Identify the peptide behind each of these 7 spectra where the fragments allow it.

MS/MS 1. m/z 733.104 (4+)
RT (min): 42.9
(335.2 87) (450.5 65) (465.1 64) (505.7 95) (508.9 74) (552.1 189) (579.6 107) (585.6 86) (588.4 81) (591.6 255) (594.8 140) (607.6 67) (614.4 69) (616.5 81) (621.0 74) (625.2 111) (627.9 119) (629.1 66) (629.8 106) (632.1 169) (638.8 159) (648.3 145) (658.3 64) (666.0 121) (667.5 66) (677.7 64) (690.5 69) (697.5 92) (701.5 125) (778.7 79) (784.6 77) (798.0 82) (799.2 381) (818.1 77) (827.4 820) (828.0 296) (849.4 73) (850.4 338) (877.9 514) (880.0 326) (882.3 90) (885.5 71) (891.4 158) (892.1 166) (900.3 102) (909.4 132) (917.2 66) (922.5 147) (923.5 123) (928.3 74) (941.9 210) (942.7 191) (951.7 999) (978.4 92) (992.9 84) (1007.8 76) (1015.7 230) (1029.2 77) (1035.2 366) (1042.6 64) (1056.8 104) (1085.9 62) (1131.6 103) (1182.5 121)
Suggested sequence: KYESAYGTQFTPC(cam)QLLLDH(cam)ANNSSK (0.30); or KYESAYGTQFTPC(cam)QLLLD(cam)HANNSSK (0.10); or another sequence or form (0.60)
Same sequence; the site is what is uncertain.
Assigned peaks for the first candidate:
(335.2 87)(unknown) (450.5 65)(unknown) (465.1 64)(unknown) (505.7 95)(unknown) (508.9 74)(unknown) (552.1 189)(y14+++) (579.6 107)(unknown) (585.6 86)(unknown) (588.4 81)(b10++) (591.6 255)(unknown) (594.8 140)(unknown) (607.6 67)(unknown) (614.4 69)(unknown) (616.5 81)(unknown) (621.0 74)(unknown) (625.2 111)(unknown) (627.9 119)(unknown) (629.1 66)(unknown) (629.8 106)(unknown) (632.1 169)(unknown) (638.8 159)(b11++) (648.3 145)(unknown) (658.3 64)(unknown) (666.0 121)(unknown) (667.5 66)(unknown) (677.7 64)(unknown) (690.5 69)(unknown) (697.5 92)(unknown) (701.5 125)(unknown) (778.7 79)(unknown) (784.6 77)(y20+++) (798.0 82)(unknown) (799.2 381)(b7) (818.1 77)(unknown) (827.4 820)(y14++) (828.0 296)(unknown) (849.4 73)(unknown) (850.4 338)(unknown) (877.9 514)(y15++) (880.0 326)(unknown) (882.3 90)(b8-H2O) (885.5 71)(unknown) (891.4 158)(unknown) (892.1 166)(unknown) (900.3 102)(b8) (909.4 132)(unknown) (917.2 66)(unknown) (922.5 147)(unknown) (923.5 123)(unknown) (928.3 74)(unknown) (941.9 210)(unknown) (942.7 191)(unknown) (951.7 999)(y16++) (978.4 92)(unknown) (992.9 84)(unknown) (1007.8 76)(unknown) (1015.7 230)(y17++) (1029.2 77)(unknown) (1035.2 366)(unknown) (1042.6 64)(y9) (1056.8 104)(unknown) (1085.9 62)(unknown) (1131.6 103)(unknown) (1182.5 121)(unknown)

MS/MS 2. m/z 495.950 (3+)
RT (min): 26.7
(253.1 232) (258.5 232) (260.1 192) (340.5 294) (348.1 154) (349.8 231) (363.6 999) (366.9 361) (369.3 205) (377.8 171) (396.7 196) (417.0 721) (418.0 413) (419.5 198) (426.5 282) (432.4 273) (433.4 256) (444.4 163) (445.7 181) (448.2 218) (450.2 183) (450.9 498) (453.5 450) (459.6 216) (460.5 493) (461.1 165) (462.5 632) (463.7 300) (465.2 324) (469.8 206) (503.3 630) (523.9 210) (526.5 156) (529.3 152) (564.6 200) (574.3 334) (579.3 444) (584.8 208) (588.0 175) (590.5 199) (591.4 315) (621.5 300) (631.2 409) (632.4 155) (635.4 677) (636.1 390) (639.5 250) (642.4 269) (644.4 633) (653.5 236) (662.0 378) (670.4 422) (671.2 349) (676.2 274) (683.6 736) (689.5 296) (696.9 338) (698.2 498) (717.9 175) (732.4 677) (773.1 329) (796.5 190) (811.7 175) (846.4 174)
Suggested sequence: TPIKD(cam)AATGAVKEK (0.50); or (cam)-TPIKDAATGAVKEK (0.15); or TPIK(cam)DAATGAVKEK (0.10); or another sequence or form (0.25)
Same sequence; the site is what is uncertain.
Assigned peaks for the first candidate:
(253.1 232)(unknown) (258.5 232)(unknown) (260.1 192)(unknown) (340.5 294)(unknown) (348.1 154)(unknown) (349.8 231)(unknown) (363.6 999)(unknown) (366.9 361)(y7++) (369.3 205)(unknown) (377.8 171)(b7++) (396.7 196)(unknown) (417.0 721)(unknown) (418.0 413)(unknown) (419.5 198)(unknown) (426.5 282)(unknown) (432.4 273)(unknown) (433.4 256)(unknown) (444.4 163)(unknown) (445.7 181)(unknown) (448.2 218)(unknown) (450.2 183)(unknown) (450.9 498)(unknown) (453.5 450)(unknown) (459.6 216)(unknown) (460.5 493)(unknown) (461.1 165)(unknown) (462.5 632)(y13+++) (463.7 300)(unknown) (465.2 324)(unknown) (469.8 206)(unknown) (503.3 630)(y4) (523.9 210)(y10++) (526.5 156)(unknown) (529.3 152)(unknown) (564.6 200)(unknown) (574.3 334)(y5) (579.3 444)(unknown) (584.8 208)(unknown) (588.0 175)(y11++) (590.5 199)(unknown) (591.4 315)(unknown) (621.5 300)(unknown) (631.2 409)(y6) (632.4 155)(unknown) (635.4 677)(unknown) (636.1 390)(unknown) (639.5 250)(unknown) (642.4 269)(unknown) (644.4 633)(y12++) (653.5 236)(unknown) (662.0 378)(unknown) (670.4 422)(b13++) (671.2 349)(unknown) (676.2 274)(unknown) (683.6 736)(unknown) (689.5 296)(unknown) (696.9 338)(unknown) (698.2 498)(unknown) (717.9 175)(unknown) (732.4 677)(y7) (773.1 329)(unknown) (796.5 190)(unknown) (811.7 175)(unknown) (846.4 174)(unknown)

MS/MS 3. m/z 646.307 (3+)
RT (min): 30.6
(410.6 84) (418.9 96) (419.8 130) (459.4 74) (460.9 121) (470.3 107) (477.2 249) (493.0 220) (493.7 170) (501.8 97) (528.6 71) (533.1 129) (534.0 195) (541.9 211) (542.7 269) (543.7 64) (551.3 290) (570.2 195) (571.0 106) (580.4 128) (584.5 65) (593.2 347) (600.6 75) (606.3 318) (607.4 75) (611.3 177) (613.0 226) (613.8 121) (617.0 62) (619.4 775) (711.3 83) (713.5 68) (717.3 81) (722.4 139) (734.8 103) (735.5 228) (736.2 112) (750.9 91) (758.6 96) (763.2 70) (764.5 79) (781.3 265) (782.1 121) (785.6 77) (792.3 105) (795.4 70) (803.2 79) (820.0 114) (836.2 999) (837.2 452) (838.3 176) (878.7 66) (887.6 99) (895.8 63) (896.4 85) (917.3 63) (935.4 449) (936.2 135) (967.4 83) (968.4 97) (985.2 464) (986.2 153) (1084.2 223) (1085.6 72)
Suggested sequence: (cam)-QNKAEGLGM(ox)VTEEGSGEK (0.35); or QNKAE(cam)GLGM(ox)VTEEGSGEK (0.20); or QNK(cam)AEGLGM(ox)VTEEGSGEK (0.15); or another sequence or form (0.30)
Same sequence; the site is what is uncertain.
Assigned peaks for the first candidate:
(410.6 84)(unknown) (418.9 96)(unknown) (419.8 130)(unknown) (459.4 74)(unknown) (460.9 121)(unknown) (470.3 107)(unknown) (477.2 249)(y5) (493.0 220)(unknown) (493.7 170)(unknown) (501.8 97)(b9++) (528.6 71)(unknown) (533.1 129)(unknown) (534.0 195)(unknown) (541.9 211)(y10++) (542.7 269)(unknown) (543.7 64)(unknown) (551.3 290)(b10++) (570.2 195)(y11++) (571.0 106)(unknown) (580.4 128)(unknown) (584.5 65)(unknown) (593.2 347)(unknown) (600.6 75)(unknown) (606.3 318)(y6) (607.4 75)(y6 isotope) (611.3 177)(b5-NH3) (613.0 226)(unknown) (613.8 121)(unknown) (617.0 62)(unknown) (619.4 775)(unknown) (711.3 83)(unknown) (713.5 68)(unknown) (717.3 81)(y7-H2O) (722.4 139)(unknown) (734.8 103)(unknown) (735.5 228)(y7) (736.2 112)(unknown) (750.9 91)(unknown) (758.6 96)(unknown) (763.2 70)(unknown) (764.5 79)(unknown) (781.3 265)(b7-NH3) (782.1 121)(b7-NH3 isotope) (785.6 77)(unknown) (792.3 105)(unknown) (795.4 70)(unknown) (803.2 79)(unknown) (820.0 114)(unknown) (836.2 999)(y8) (837.2 452)(y8 isotope) (838.3 176)(unknown) (878.7 66)(unknown) (887.6 99)(unknown) (895.8 63)(b17++) (896.4 85)(unknown) (917.3 63)(unknown) (935.4 449)(y9) (936.2 135)(unknown) (967.4 83)(unknown) (968.4 97)(unknown) (985.2 464)(unknown) (986.2 153)(unknown) (1084.2 223)(unknown) (1085.6 72)(unknown)

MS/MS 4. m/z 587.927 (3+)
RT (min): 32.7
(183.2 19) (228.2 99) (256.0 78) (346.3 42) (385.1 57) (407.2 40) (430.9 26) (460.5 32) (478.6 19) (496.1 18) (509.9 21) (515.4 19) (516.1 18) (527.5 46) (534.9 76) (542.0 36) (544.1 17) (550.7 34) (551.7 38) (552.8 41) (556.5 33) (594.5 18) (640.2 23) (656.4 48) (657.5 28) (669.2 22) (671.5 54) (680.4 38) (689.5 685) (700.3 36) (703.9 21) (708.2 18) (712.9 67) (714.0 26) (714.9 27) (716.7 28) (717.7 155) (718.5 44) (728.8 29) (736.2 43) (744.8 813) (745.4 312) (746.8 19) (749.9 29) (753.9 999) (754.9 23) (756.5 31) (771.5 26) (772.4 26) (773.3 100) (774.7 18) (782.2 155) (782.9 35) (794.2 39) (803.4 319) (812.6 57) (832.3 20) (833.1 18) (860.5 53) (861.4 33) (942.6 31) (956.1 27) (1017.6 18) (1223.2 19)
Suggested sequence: (cam)-VVEPDM(ox)SAGFC(cam)PDHK (0.70); or another sequence or form (0.30)
Assigned peaks:
(183.2 19)(unknown) (228.2 99)(a2) (256.0 78)(unknown) (346.3 42)(unknown) (385.1 57)(unknown) (407.2 40)(unknown) (430.9 26)(y7++) (460.5 32)(unknown) (478.6 19)(unknown) (496.1 18)(unknown) (509.9 21)(y9++) (515.4 19)(unknown) (516.1 18)(unknown) (527.5 46)(unknown) (534.9 76)(unknown) (542.0 36)(unknown) (544.1 17)(unknown) (550.7 34)(unknown) (551.7 38)(unknown) (552.8 41)(unknown) (556.5 33)(unknown) (594.5 18)(unknown) (640.2 23)(unknown) (656.4 48)(y5) (657.5 28)(unknown) (669.2 22)(unknown) (671.5 54)(unknown) (680.4 38)(unknown) (689.5 685)(y12++) (700.3 36)(unknown) (703.9 21)(unknown) (708.2 18)(unknown) (712.9 67)(unknown) (714.0 26)(unknown) (714.9 27)(unknown) (716.7 28)(unknown) (717.7 155)(unknown) (718.5 44)(unknown) (728.8 29)(unknown) (736.2 43)(unknown) (744.8 813)(y13-H2O++ or b6) (745.4 312)(unknown) (746.8 19)(unknown) (749.9 29)(unknown) (753.9 999)(y13++) (754.9 23)(unknown) (756.5 31)(unknown) (771.5 26)(unknown) (772.4 26)(unknown) (773.3 100)(unknown) (774.7 18)(unknown) (782.2 155)(unknown) (782.9 35)(unknown) (794.2 39)(unknown) (803.4 319)(y6) (812.6 57)(unknown) (832.3 20)(unknown) (833.1 18)(unknown) (860.5 53)(y7) (861.4 33)(y7 isotope) (942.6 31)(unknown) (956.1 27)(unknown) (1017.6 18)(unknown) (1223.2 19)(unknown)

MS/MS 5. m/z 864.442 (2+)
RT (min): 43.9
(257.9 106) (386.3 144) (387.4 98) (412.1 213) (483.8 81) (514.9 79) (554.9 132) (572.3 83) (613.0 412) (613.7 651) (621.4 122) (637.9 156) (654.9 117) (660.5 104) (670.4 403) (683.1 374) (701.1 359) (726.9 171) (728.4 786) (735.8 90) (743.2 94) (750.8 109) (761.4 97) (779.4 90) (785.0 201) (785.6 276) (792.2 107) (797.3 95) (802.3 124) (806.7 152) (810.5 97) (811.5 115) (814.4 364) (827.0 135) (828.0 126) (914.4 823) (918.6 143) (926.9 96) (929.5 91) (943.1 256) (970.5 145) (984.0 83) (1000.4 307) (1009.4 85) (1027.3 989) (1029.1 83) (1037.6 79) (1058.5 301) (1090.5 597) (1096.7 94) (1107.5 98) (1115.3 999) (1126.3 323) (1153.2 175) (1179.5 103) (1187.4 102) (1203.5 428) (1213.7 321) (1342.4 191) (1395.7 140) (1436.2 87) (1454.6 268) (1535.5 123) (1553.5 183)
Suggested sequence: WAQESVIE(cam)DPELVR (0.35); or WAQESVIEDPE(cam)LVR (0.35); or WAQESVIED(cam)PELVR (0.05); or another sequence or form (0.25)
Same sequence; the site is what is uncertain.
Assigned peaks for the first candidate:
(257.9 106)(b2) (386.3 144)(unknown) (387.4 98)(unknown) (412.1 213)(unknown) (483.8 81)(unknown) (514.9 79)(b4) (554.9 132)(unknown) (572.3 83)(unknown) (613.0 412)(y5) (613.7 651)(unknown) (621.4 122)(unknown) (637.9 156)(unknown) (654.9 117)(unknown) (660.5 104)(unknown) (670.4 403)(unknown) (683.1 374)(b6-H2O) (701.1 359)(b6) (726.9 171)(unknown) (728.4 786)(y6) (735.8 90)(y12++) (743.2 94)(unknown) (750.8 109)(unknown) (761.4 97)(unknown) (779.4 90)(unknown) (785.0 201)(unknown) (785.6 276)(unknown) (792.2 107)(unknown) (797.3 95)(b7-NH3) (802.3 124)(unknown) (806.7 152)(unknown) (810.5 97)(unknown) (811.5 115)(unknown) (814.4 364)(b7) (827.0 135)(unknown) (828.0 126)(unknown) (914.4 823)(y7) (918.6 143)(unknown) (926.9 96)(unknown) (929.5 91)(unknown) (943.1 256)(unknown) (970.5 145)(unknown) (984.0 83)(unknown) (1000.4 307)(b8) (1009.4 85)(y8-H2O) (1027.3 989)(y8) (1029.1 83)(unknown) (1037.6 79)(unknown) (1058.5 301)(unknown) (1090.5 597)(unknown) (1096.7 94)(unknown) (1107.5 98)(unknown) (1115.3 999)(b9) (1126.3 323)(y9) (1153.2 175)(unknown) (1179.5 103)(unknown) (1187.4 102)(unknown) (1203.5 428)(unknown) (1213.7 321)(y10) (1342.4 191)(y11) (1395.7 140)(unknown) (1436.2 87)(unknown) (1454.6 268)(b12) (1535.5 123)(b13-H2O) (1553.5 183)(b13)

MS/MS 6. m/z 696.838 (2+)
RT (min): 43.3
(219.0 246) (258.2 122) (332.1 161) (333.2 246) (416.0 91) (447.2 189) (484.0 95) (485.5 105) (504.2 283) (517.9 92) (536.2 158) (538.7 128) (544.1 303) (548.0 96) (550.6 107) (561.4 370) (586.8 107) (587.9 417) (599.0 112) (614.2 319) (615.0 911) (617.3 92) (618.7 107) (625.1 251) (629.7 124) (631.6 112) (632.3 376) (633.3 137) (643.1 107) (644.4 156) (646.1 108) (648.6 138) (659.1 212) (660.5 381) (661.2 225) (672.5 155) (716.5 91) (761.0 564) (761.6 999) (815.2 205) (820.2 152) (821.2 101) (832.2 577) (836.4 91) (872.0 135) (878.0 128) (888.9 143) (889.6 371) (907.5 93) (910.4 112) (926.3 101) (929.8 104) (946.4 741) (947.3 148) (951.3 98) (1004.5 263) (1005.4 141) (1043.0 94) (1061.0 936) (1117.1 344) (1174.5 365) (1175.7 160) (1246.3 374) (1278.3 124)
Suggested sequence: no confident match

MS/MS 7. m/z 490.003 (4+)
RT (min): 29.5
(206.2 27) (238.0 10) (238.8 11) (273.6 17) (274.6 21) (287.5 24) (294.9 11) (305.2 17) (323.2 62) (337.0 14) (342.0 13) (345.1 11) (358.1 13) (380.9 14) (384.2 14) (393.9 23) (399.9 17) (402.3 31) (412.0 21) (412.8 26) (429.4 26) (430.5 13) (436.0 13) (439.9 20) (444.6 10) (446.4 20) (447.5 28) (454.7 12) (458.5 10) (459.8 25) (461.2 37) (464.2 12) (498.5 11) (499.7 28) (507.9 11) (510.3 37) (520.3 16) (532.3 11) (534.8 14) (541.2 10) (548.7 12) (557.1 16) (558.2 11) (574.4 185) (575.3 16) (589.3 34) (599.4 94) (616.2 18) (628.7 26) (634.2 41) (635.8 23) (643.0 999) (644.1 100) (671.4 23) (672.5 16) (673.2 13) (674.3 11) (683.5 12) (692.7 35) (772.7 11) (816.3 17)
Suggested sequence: (cam)-KAAM(ox)VVSEEDHLKAEAR (0.60); or K(cam)AAM(ox)VVSEEDHLKAEAR (0.05); or another sequence or form (0.35)
Same sequence; the site is what is uncertain.
Assigned peaks for the first candidate:
(206.2 27)(unknown) (238.0 10)(unknown) (238.8 11)(unknown) (273.6 17)(unknown) (274.6 21)(unknown) (287.5 24)(unknown) (294.9 11)(unknown) (305.2 17)(unknown) (323.2 62)(unknown) (337.0 14)(unknown) (342.0 13)(unknown) (345.1 11)(unknown) (358.1 13)(unknown) (380.9 14)(unknown) (384.2 14)(unknown) (393.9 23)(unknown) (399.9 17)(unknown) (402.3 31)(unknown) (412.0 21)(unknown) (412.8 26)(y7++) (429.4 26)(unknown) (430.5 13)(unknown) (436.0 13)(unknown) (439.9 20)(unknown) (444.6 10)(unknown) (446.4 20)(y4) (447.5 28)(unknown) (454.7 12)(unknown) (458.5 10)(unknown) (459.8 25)(unknown) (461.2 37)(unknown) (464.2 12)(unknown) (498.5 11)(unknown) (499.7 28)(unknown) (507.9 11)(unknown) (510.3 37)(unknown) (520.3 16)(unknown) (532.3 11)(unknown) (534.8 14)(unknown) (541.2 10)(unknown) (548.7 12)(unknown) (557.1 16)(unknown) (558.2 11)(unknown) (574.4 185)(y5 or b5) (575.3 16)(unknown) (589.3 34)(unknown) (599.4 94)(y10++) (616.2 18)(unknown) (628.7 26)(unknown) (634.2 41)(unknown) (635.8 23)(b11++) (643.0 999)(y11++) (644.1 100)(unknown) (671.4 23)(unknown) (672.5 16)(unknown) (673.2 13)(unknown) (674.3 11)(unknown) (683.5 12)(unknown) (692.7 35)(unknown) (772.7 11)(unknown) (816.3 17)(unknown)

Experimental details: The origin of the sample is Mus musculus. The study maps proteins that bind the cardiac ryanodine receptor RyR2 in mouse ventricles and asks how phosphorylation at serine 2814 changes these interactions. Wild-type ventricular lysates were pulled down with anti-RyR2 antibody, IgG isotype control or beads only. Parallel anti-RyR2 pull-downs were done from wild-type, S2814A (non-phosphorylatable) and S2814D (phosphomimetic) knock-in mice. The sample was digested using trypsin. The peptide ions were fragmented by CID; the mass spectrometer was LTQ Orbitrap Discovery. Fragment m/z values are accurate only to about 0.5.